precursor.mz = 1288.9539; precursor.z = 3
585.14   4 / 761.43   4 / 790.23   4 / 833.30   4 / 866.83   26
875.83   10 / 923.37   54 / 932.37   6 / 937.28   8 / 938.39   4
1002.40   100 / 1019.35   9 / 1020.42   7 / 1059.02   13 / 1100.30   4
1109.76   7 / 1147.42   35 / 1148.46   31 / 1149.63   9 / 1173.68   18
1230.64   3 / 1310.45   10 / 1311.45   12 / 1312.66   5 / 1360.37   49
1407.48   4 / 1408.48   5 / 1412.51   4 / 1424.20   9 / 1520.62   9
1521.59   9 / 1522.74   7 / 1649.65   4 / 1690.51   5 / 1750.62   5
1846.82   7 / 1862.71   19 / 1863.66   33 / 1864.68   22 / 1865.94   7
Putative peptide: (+229.16)-ASPNSFWQPYIQTLPSEYDTPLYFEEEEVR
Probability correct: 90%
Theoretical neutral mass: 3863.8409 Da | Precursor mass error: -0.3 ppm | Intensity explained: 49% | Bonds covered: 13 of 29 | Protein: Actin-histidine N-methyltransferase (Setd3, Q91WC0) | Measured neutral mass: 3863.840 Da | Order taken from the database: A1-P3, N4-F6, Q12-T13, P15-T20, P21-L22, E25-R30
Identified fragments:
585.14   4 <none> / 761.43   4 <none> / 790.23   4 <y6> / 833.30   4 <b6> / 866.83   26 <none>
875.83   10 <b13++> / 923.37   54 <none> / 932.37   6 <none> / 937.28   8 <y7> / 938.39   4 <y7 iso1>
1002.40   100 <y16++> / 1019.35   9 <b7> / 1020.42   7 <b7 iso1> / 1059.02   13 <none> / 1100.30   4 <y8>
1109.76   7 <none> / 1147.42   35 <b8> / 1148.46   31 <b8 iso1> / 1149.63   9 <none> / 1173.68   18 <none>
1230.64   3 <none> / 1310.45   10 <y10> / 1311.45   12 <y21++> / 1312.66   5 <none> / 1360.37   49 <none>
1407.48   4 <b10> / 1408.48   5 <none> / 1412.51   4 <none> / 1424.20   9 <none> / 1520.62   9 <b11>
1521.59   9 <b11 iso1> / 1522.74   7 <none> / 1649.65   4 <none> / 1690.51   5 <y27++> / 1750.62   5 <none>
1846.82   7 <none> / 1862.71   19 <b14> / 1863.66   33 <none> / 1864.68   22 <none> / 1865.94   7 <none>

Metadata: This one is from Mus musculus. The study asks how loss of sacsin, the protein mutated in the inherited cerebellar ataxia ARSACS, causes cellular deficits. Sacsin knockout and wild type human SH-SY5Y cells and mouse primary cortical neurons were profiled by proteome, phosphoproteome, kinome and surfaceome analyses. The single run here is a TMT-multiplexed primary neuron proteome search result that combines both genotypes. Proteins were subjected to digestion with trypsin. Fragment ions were generated by CID. Fragments were measured at unit resolution, so match them within 0.5 m/z.